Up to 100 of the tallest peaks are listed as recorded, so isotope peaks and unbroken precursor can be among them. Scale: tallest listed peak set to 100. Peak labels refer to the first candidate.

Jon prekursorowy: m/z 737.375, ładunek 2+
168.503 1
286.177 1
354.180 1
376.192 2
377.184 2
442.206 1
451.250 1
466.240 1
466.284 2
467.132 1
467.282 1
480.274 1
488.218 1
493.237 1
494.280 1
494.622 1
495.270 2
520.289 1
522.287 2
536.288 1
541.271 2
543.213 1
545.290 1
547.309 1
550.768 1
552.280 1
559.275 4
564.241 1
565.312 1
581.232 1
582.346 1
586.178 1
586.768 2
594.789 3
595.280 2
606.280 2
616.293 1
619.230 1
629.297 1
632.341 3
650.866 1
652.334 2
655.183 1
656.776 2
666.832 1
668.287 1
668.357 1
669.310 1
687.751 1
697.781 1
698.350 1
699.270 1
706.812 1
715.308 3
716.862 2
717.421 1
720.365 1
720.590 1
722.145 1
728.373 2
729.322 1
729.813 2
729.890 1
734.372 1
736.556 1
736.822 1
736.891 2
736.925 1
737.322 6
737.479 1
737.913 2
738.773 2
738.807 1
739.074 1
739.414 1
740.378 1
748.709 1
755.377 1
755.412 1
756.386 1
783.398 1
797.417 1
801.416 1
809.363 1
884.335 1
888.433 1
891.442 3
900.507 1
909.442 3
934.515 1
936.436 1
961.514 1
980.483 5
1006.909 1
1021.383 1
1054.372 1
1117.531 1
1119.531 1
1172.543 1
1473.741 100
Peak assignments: y4 = 376.192, y6 = 606.280, y8 = 909.442, y9 = 980.483, y10 = 1117.531, y10++ = 559.275, y11++ = 594.789, b3 = 286.177, b5 = 494.280, b6 = 565.312, b7 = 755.377, y5-NH3 = 488.218, y8-H2O = 891.442, y10-NH3++ = 550.768, b6-H2O = 547.309, precursor-H2O++ = 728.373, precursor = 1473.741
Sequence: TAIAHAW(+3.99)LTEGSGR, about even, 40%
Measured neutral mass: 1472.735 Da

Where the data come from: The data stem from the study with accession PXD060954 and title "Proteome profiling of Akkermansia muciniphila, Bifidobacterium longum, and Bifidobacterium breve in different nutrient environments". The sample analysed here came from Akkermansia muciniphila ATCC BAA-835. Sample details: strain: ATCC BAA-835; treatment: monoculture; medium: BHI base medium; material: cell pellet; time: 24 h. Protein cleavage by trypsin. The mass spectrometer was timsTOF Pro.